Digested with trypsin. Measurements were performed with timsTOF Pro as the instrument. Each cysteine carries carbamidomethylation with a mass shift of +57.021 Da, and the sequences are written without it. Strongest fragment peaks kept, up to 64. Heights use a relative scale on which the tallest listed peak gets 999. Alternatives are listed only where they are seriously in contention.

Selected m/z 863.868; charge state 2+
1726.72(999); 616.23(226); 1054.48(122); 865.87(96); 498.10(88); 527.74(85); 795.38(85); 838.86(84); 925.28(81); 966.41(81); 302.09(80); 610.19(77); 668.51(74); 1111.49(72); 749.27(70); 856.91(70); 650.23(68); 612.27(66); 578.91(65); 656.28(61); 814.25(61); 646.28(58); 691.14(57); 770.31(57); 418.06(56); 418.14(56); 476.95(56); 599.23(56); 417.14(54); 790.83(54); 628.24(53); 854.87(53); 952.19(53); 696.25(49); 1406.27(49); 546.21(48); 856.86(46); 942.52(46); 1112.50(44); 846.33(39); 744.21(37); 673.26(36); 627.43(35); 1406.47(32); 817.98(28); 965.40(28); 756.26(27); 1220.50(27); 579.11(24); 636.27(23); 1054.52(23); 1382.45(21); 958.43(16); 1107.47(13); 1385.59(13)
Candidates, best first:
1. ADDWQGPPSHEDGSTK, 0.90
Formula: C72H103N21O29
Calculated monoisotopic mass: 1725.7231 Da
Intensity explained: 43%
Cleavages seen: 6 of 15
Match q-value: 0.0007
Neutral mass: 1725.721 Da
Interpreted peaks: {"y10++": 527.74, "b5": 616.23, "y6": 636.27, "b6": 673.26, "b7": 770.31, "b15++": 790.83, "parent-H2O++": 854.87, "y10": 1054.48, "y11": 1111.49, "b11": 1220.50, "parent": 1726.72}